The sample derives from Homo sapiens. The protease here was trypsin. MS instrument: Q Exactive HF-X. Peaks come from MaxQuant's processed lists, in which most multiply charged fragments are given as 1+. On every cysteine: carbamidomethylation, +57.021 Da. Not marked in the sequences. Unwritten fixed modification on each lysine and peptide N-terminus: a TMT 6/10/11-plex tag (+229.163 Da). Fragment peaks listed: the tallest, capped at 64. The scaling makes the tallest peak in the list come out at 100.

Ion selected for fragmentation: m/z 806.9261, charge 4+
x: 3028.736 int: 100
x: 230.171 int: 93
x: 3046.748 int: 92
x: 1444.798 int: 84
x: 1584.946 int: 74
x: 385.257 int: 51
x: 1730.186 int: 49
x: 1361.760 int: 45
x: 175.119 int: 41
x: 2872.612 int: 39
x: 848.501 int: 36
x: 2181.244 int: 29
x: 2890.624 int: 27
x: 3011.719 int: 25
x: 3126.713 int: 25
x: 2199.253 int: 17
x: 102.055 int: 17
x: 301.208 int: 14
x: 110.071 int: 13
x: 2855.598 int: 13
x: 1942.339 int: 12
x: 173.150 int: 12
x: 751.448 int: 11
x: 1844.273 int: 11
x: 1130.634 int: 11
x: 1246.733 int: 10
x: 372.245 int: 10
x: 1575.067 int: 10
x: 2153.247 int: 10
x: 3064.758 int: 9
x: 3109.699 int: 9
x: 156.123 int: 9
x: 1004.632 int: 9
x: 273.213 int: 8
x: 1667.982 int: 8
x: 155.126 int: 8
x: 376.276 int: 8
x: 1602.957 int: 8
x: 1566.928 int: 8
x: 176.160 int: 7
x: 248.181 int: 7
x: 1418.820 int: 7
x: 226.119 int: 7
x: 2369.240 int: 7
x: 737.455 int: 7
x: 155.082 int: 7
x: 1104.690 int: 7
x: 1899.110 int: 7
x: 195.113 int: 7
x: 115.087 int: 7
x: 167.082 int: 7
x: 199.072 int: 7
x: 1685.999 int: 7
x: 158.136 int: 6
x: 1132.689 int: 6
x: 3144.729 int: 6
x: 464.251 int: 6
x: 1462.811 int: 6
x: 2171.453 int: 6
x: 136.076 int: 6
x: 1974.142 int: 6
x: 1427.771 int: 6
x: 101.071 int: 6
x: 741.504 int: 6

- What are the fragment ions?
  101.071 -> imm Q, 175.119 -> y1, 230.171 -> tag ion, 273.213 -> a1, 301.208 -> b1, 372.245 -> b2, 385.257 -> y3, 737.455 -> internal PKGPQ, 751.448 -> y7-H3PO4, 848.501 -> y8-H3PO4, 1004.632 -> b5, 1104.690 -> a6, 1130.634 -> y11-H3PO4, 1132.689 -> b6, 1246.733 -> b7, 1361.760 -> b8, 1444.798 -> b9-H3PO4, 1584.946 -> y13-H3PO4, 1899.110 -> b11-H3PO4, 2181.244 -> b14-H3PO4

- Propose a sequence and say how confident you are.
  AAFQKQNDT[+79.9663]PKGPQPPTVS[+79.9663]PIR (probable) / AAFQKQNDT[+79.9663]PKGPQPPT[+79.9663]VSPIR (outside chance)
Localization is not certain.